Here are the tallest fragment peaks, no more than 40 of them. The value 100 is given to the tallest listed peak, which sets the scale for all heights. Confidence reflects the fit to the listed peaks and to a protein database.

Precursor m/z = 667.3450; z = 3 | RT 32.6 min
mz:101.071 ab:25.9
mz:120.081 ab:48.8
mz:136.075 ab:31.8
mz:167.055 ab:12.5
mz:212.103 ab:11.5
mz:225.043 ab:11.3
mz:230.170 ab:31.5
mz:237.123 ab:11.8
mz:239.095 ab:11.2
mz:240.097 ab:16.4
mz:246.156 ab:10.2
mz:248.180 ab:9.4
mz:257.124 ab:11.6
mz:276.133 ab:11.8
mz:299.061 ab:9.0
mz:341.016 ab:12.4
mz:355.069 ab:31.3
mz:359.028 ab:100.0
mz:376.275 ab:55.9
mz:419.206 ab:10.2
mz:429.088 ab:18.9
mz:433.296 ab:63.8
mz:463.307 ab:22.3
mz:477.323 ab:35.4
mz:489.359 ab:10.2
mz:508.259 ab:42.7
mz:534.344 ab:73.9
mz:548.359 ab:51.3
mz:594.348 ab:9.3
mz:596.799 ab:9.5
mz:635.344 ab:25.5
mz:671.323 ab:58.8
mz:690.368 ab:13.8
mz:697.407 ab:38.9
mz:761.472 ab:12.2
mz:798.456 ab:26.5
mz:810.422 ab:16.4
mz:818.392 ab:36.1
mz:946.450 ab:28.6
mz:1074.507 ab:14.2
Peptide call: [+229.1629]-YN[+0.9840]YFQQQTYTGK[+229.1629]
Confidence in the match: almost certain, 98%
Lower-ranked matches: -
Molecular formula: C87[13C]8H136N18[15N]2O27
Monoisotopic mass: 1999.0093 Da
Intensity explained: 55%
Bond coverage: 10 of 11
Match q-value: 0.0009
Precursor neutral mass: 1999.013 Da
Peak labels:
mz:101.071 ab:25.9 imm Q
mz:120.081 ab:48.8 imm F
mz:136.075 ab:31.8 imm Y
mz:167.055 ab:12.5 none
mz:212.103 ab:11.5 none
mz:225.043 ab:11.3 none
mz:230.170 ab:31.5 whole tag
mz:237.123 ab:11.8 none
mz:239.095 ab:11.2 none
mz:240.097 ab:16.4 none
mz:246.156 ab:10.2 none
mz:248.180 ab:9.4 none
mz:257.124 ab:11.6 QQ internal
mz:276.133 ab:11.8 FQ internal
mz:299.061 ab:9.0 none
mz:341.016 ab:12.4 none
mz:355.069 ab:31.3 none
mz:359.028 ab:100.0 none
mz:376.275 ab:55.9 y1
mz:419.206 ab:10.2 none
mz:429.088 ab:18.9 none
mz:433.296 ab:63.8 y2
mz:463.307 ab:22.3 none
mz:477.323 ab:35.4 none
mz:489.359 ab:10.2 none
mz:508.259 ab:42.7 b2
mz:534.344 ab:73.9 y3
mz:548.359 ab:51.3 none
mz:594.348 ab:9.3 none
mz:596.799 ab:9.5 none
mz:635.344 ab:25.5 none
mz:671.323 ab:58.8 b3
mz:690.368 ab:13.8 none
mz:697.407 ab:38.9 y4
mz:761.472 ab:12.2 none
mz:798.456 ab:26.5 y5
mz:810.422 ab:16.4 none
mz:818.392 ab:36.1 b4
mz:946.450 ab:28.6 b5
mz:1074.507 ab:14.2 b6

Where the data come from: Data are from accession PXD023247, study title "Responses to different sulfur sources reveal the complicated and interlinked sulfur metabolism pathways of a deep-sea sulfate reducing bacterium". The sample was obtained from Oceanidesulfovibrio marinus. The sample: run type: fraction series; strain: CS1; material: cells. Proteins were cut into peptides with trypsin. Data were collected with HCD fragmentation on Q Exactive Plus.